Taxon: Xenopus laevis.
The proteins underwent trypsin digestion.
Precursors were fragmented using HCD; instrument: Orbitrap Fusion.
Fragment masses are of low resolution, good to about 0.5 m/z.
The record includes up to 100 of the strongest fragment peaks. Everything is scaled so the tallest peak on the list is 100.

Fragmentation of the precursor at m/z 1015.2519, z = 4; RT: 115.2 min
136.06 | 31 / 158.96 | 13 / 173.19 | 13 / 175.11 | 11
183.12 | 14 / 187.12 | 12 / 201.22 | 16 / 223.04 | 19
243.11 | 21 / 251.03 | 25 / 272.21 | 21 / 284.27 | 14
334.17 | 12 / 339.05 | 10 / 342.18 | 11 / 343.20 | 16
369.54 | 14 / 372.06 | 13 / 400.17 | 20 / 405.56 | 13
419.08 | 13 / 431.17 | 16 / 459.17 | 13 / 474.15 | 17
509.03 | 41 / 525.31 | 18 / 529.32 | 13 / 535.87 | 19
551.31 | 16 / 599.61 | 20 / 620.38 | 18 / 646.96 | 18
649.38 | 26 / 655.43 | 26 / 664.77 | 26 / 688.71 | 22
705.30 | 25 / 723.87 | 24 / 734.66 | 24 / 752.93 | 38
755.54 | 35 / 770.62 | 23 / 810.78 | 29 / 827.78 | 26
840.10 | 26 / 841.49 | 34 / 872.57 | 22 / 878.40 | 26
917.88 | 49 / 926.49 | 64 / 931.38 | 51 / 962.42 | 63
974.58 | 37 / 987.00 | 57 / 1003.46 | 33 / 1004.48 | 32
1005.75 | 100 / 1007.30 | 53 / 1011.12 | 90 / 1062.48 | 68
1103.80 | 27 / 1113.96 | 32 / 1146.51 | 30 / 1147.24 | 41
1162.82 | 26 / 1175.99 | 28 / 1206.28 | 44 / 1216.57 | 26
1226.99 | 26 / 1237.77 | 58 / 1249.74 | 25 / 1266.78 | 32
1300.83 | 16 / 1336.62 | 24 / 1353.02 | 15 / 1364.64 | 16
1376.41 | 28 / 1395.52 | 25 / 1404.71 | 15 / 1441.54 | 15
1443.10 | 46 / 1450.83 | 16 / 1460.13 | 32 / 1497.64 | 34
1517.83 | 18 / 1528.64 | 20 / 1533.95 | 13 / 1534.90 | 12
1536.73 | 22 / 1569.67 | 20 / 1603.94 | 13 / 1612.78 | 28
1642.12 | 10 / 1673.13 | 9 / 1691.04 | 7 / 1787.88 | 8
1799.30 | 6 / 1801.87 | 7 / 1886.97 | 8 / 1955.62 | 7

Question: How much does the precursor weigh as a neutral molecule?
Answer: Result 4056.978 Da; calc: (m/z − 1.00728) × 4.

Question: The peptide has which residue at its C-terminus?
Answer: R, that is, arginine.

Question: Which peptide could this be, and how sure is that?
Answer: SYEELEENYTRAYSEALSAFGNGALFVEKFIEKPR
Probability: 99%

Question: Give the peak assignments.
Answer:
1005.75	y18²⁺
1011.12	precursor-H2O⁴⁺
1062.48	y19²⁺
926.49	y16²⁺
962.42	y17²⁺
509.03	b4
136.06	Imm-Y
1146.51	y30³⁺
251.03	b2
272.21	y2
400.17	y3
223.04	a2
646.96	y10²⁺
529.32	y4
1533.95	y13
1534.90	y13 13C
175.11	y1

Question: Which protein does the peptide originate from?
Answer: Pyruvate carboxylase (LOC108715122, A0A1L8GCZ4), residues 209 to 243 (other genes whose proteins hold it: 1).